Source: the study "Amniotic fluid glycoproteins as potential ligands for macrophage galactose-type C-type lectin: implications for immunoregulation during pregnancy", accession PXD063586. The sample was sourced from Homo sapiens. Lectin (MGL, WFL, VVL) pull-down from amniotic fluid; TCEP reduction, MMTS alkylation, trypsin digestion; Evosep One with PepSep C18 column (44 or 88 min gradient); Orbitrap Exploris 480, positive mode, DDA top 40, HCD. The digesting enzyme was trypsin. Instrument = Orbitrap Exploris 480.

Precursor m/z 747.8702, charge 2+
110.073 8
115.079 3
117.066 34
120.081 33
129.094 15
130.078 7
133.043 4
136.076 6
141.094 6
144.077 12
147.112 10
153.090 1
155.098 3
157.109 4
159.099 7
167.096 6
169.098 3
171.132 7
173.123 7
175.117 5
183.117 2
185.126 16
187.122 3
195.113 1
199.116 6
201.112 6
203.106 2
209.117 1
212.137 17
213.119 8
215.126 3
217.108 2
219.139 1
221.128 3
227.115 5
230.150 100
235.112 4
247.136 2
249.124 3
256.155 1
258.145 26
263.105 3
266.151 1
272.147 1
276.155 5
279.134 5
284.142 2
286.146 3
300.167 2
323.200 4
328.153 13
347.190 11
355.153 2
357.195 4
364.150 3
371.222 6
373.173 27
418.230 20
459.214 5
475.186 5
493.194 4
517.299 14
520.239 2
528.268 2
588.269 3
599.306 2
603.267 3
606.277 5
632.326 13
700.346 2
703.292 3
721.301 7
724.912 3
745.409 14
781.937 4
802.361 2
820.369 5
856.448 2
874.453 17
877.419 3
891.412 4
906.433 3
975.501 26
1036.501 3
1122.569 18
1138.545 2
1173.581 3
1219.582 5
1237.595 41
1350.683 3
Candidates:
1. [Carbamidomethyl]-SLDFTELDVAAEK, 75%
2. none of these, 25%
Neutral mass: 1493.726 Da
Fragment matches:
ion	m/z
y1	147.11
y2	276.16
y3	347.19
y4	418.23
y5	517.30
y6	632.33
y7	745.41
y8	874.45
y9	975.50
y10	1122.57
y11	1237.60
y12	1350.68
b2	258.15
b3	373.17
b4	520.24
b11	1219.58
y8-H2O	856.45
a1	117.07
a2	230.15
int. FT-CO	221.13
int. FT	249.12
int. DF	263.11
int. DFT	364.15
int. DFTE	493.19
imm F	120.08